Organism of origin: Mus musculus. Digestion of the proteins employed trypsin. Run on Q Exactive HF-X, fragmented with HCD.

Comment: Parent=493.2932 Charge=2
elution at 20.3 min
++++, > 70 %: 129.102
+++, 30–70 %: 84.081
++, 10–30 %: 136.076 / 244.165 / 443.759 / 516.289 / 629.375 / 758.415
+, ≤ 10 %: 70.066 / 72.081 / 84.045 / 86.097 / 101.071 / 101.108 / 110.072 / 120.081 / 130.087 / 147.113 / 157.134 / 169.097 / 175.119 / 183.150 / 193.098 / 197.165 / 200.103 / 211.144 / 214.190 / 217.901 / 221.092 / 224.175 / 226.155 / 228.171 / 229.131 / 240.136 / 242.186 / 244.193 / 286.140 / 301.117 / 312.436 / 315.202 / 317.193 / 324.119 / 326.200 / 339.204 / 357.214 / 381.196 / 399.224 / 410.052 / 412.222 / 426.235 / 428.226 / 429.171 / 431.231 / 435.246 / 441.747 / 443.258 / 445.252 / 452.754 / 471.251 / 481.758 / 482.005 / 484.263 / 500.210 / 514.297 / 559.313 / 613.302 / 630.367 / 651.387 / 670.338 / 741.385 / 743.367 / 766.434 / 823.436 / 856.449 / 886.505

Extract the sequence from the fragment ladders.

Precursor neutral mass is 984.572 Da (m/z 493.2932, charge state 2+).

y-ion series, C-terminus onward, starting at 19.018 (water plus a proton):
y1 175.119: +156.101 = R
y3 317.193: +142.074 = possibly A + A
y4 445.252: +128.059 = Q
y5 516.289: +71.037 = A
y6 629.375: +113.086 = L/I
y7 758.415: +129.040 = E
y8 886.505: +128.090 = K
Going from the last y ion to the whole peptide (MH+): 99.07 = V

b ladder, starting at 1.007 for a proton, read from the N-terminus:
b2 228.171: +227.164 = a gap consistent with K + V
b3 357.214: +129.043 = E

Together the steps give VKELAQ[142.074 Da]R, with each open stretch written as its mass. Each L may be isoleucine.

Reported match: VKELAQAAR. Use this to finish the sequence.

- AA: calculated 142.074, observed 142.074
Peptide mass: 984.572 Da (calculated).

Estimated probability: 99%
Explained peaks:
mz,ion
72.081,V immonium
84.045,E-H2O immonium
84.081,K-NH3 immonium
86.097,L/I immonium
101.071,Q immonium
101.108,K immonium
175.119,y1
211.144,b2-NH3
228.171,b2
229.131,y2-NH3
317.193,y3
339.204,b3-H2O
357.214,b3
428.226,y4-NH3
435.246,y8-NH3 2+
443.759,y8 2+
445.252,y4
516.289,y5
629.375,y6
651.387,b6-H2O
741.385,y7-NH3
758.415,y7
886.505,y8
Apparently also in the isolation window: KLNDAQAPK [z=2] - y1 147.113, b2 242.186, y2 244.165, y3 315.202, y4 443.258, y5 514.297, y7 743.367, y8 856.449